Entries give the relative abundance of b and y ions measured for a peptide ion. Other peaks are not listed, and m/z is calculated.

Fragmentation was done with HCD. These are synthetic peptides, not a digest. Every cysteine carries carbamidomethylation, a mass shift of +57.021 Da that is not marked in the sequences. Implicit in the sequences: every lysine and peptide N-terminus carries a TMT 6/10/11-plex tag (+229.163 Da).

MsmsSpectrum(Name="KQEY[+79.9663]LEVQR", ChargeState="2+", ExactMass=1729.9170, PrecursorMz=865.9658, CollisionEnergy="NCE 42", mz=np.array([175.12, 303.18, 402.25, 531.29, 544.28, 587.43, 600.83, 644.37, 665.35, 714.88, 715.49, 778.91, 844.53, 887.40, 1016.44, 1087.56, 1200.64, 1329.69, 1428.75, 1556.81]), ab=np.array([100, 31, 58, 9, 23, 37, 17, 9, 33, 5, 11, 3, 17, 8, 3, 5, 3, 8, 2, 7]), annotation=["y1", "y2", "y3", "y4", "b4^2", "b1", "b5^2", "y5", "b6^2", "b7^2", "b2", "b8^2", "b3", "y6", "y7", "b4", "b5", "b6", "b7", "b8"])

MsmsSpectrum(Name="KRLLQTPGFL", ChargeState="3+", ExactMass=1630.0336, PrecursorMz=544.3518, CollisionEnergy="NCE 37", mz=np.array([132.10, 279.17, 372.27, 428.81, 433.24, 485.35, 549.38, 599.91, 648.43, 676.94, 750.48]), ab=np.array([19, 12, 4, 2, 5, 6, 20, 27, 7, 100, 7]), annotation=["y1", "y2", "b2^2", "b3^2", "y4", "b4^2", "b5^2", "b6^2", "b7^2", "b8^2", "b9^2"])

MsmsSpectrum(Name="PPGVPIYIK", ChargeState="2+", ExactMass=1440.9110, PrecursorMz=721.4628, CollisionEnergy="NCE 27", mz=np.array([327.22, 376.28, 481.30, 489.36, 580.37, 652.42, 790.50, 862.56, 953.57, 1066.65, 1115.70]), ab=np.array([7, 41, 7, 12, 100, 15, 13, 94, 7, 14, 23]), annotation=["b1", "y1", "b3", "y2", "b4", "y3", "b6", "y5", "b7", "b8", "y8"])

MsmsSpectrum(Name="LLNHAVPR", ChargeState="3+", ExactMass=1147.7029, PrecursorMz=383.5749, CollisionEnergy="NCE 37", mz=np.array([175.12, 272.17, 290.17, 343.25, 354.22, 371.24, 389.74, 442.28, 456.34, 570.38, 579.34, 693.38, 707.44, 806.46]), ab=np.array([66, 60, 16, 69, 18, 48, 3, 100, 59, 98, 10, 4, 2, 1]), annotation=["y1", "y2", "y5^2", "b1", "b4^2", "y3", "b5^2", "y4", "b2", "b3", "y5", "y6", "b4", "y7"])

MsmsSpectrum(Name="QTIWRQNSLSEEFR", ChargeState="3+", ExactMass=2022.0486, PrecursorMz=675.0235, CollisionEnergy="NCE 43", mz=np.array([120.08, 175.12, 322.19, 358.23, 434.21, 451.23, 457.77, 459.28, 521.80, 572.36, 578.82, 580.27, 622.34, 667.30, 678.88, 722.40, 726.35, 758.44, 780.39, 782.90, 786.92, 833.42, 851.44, 867.42, 924.98, 981.46, 1109.52]), ab=np.array([63, 75, 100, 41, 4, 18, 7, 63, 2, 45, 9, 5, 13, 20, 7, 7, 2, 12, 8, 1, 7, 2, 4, 10, 3, 6, 6]), annotation=["immonium F", "y1", "y2", "b1", "y7^2", "y3", "b5^2", "b2", "b6^2", "b3", "b7^2", "y4", "b8^2", "y5", "b9^2", "b10^2", "y11^2", "b4", "y6", "y12^2", "b11^2", "y13^2", "b12^2", "y7", "b13^2", "y8", "y9"])